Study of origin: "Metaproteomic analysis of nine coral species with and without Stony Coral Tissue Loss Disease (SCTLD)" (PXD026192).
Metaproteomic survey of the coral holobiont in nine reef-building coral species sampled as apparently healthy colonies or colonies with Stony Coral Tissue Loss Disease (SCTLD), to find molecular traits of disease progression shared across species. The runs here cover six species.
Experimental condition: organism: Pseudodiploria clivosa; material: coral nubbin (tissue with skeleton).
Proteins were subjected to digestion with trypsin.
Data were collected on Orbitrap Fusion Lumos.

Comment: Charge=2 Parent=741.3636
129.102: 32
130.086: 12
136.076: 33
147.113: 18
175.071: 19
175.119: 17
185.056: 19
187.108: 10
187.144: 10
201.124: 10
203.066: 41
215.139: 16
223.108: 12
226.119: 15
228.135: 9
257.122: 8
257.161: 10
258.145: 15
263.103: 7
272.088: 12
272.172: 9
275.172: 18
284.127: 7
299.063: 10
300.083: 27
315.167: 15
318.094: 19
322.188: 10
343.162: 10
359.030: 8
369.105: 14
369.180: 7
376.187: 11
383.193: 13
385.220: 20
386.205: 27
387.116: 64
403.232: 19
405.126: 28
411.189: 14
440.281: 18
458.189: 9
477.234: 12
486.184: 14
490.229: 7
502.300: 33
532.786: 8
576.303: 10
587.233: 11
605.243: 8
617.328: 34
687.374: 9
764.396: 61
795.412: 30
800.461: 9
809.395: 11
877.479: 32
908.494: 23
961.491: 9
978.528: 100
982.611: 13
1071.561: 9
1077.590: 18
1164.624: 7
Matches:
1) DSDSVTLFDVQQK: 0.99
Mods: none
Molecular formula: C63H100N16O25
Calculated monoisotopic mass: 1480.7046 Da
Backbone bonds with an ion: 11 of 12
Residues whose order the peaks leave open: D1-S2
Peak identities:
129.102: 32 y(1)-H2O
130.086: 12 y(1)-NH3
136.076: 33 unknown
147.113: 18 y(1)
175.071: 19 a(2)
175.119: 17 unknown
185.056: 19 b(2)-H2O
187.108: 10 internal-SV
187.144: 10 internal-TL-CO
201.124: 10 internal-VT
203.066: 41 b(2)
215.139: 16 internal-TL
223.108: 12 unknown
226.119: 15 unknown
228.135: 9 internal-VQ
257.122: 8 unknown
257.161: 10 y(2)-H2O
258.145: 15 y(2)-NH3
263.103: 7 internal-FD
272.088: 12 unknown
272.172: 9 unknown
275.172: 18 y(2)
284.127: 7 unknown
299.063: 10 unknown
300.083: 27 b(3)-H2O
315.167: 15 unknown
318.094: 19 b(3)
322.188: 10 unknown
343.162: 10 internal-DVQ
359.030: 8 unknown
369.105: 14 unknown
369.180: 7 unknown
376.187: 11 internal-LFD
383.193: 13 unknown
385.220: 20 y(3)-H2O
386.205: 27 y(3)-NH3
387.116: 64 b(4)-H2O
403.232: 19 y(3)
405.126: 28 b(4)
411.189: 14 unknown
440.281: 18 unknown
458.189: 9 unknown
477.234: 12 internal-TLFD
486.184: 14 b(5)-H2O
490.229: 7 internal-FDVQ
502.300: 33 y(4)
532.786: 8 unknown
576.303: 10 unknown
587.233: 11 b(6)-H2O
605.243: 8 b(6)
617.328: 34 y(5)
687.374: 9 unknown
764.396: 61 y(6)
795.412: 30 unknown
800.461: 9 unknown
809.395: 11 unknown
877.479: 32 y(7)
908.494: 23 unknown
961.491: 9 unknown
978.528: 100 y(8)
982.611: 13 unknown
1071.561: 9 unknown
1077.590: 18 y(9)
1164.624: 7 y(10)